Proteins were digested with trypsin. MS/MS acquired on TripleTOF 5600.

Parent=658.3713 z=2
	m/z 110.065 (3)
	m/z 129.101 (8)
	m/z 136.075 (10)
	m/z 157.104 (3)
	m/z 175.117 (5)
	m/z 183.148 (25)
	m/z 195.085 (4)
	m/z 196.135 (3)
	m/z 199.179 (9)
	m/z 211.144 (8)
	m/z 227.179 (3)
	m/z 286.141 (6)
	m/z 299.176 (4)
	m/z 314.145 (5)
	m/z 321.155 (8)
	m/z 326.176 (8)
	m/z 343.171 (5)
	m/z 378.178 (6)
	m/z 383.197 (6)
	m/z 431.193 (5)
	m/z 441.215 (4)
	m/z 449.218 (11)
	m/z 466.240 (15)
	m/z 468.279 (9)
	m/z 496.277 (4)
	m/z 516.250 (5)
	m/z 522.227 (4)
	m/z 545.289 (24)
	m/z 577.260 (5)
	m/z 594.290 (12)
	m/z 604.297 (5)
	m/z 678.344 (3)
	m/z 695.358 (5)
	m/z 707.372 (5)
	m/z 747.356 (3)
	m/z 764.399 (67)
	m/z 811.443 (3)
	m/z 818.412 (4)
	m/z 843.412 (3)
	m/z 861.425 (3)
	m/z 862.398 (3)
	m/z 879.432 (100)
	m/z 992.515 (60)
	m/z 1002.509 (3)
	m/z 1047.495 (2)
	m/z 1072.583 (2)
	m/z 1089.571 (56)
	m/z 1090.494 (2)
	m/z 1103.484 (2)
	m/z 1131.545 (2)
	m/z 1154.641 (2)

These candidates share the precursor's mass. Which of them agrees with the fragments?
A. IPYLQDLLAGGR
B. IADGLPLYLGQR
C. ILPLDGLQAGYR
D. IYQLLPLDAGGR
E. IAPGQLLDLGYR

C, i.e. ILPLDGLQAGYR. Matched b and y ions by option: 2 for A, 1 for B, 10 for C, 1 for D and 1 for E.

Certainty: secure
Peak annotations: 136.075: imm Y, 175.117: y1, 183.148: int(LP-28), 199.179: a2, 211.144: int(LP), 227.179: b2, 286.141: int(LDG), 321.155: y2-17, 378.178: y3-17, 449.218: y4-17, 466.240: y4, 496.277: int(PLDGL), 545.289: y10^2, 594.290: y5, 707.372: y6, 764.399: y7, 861.425: y8-18, 862.398: y8-17, 879.432: y8, 992.515: y9, 1089.571: y10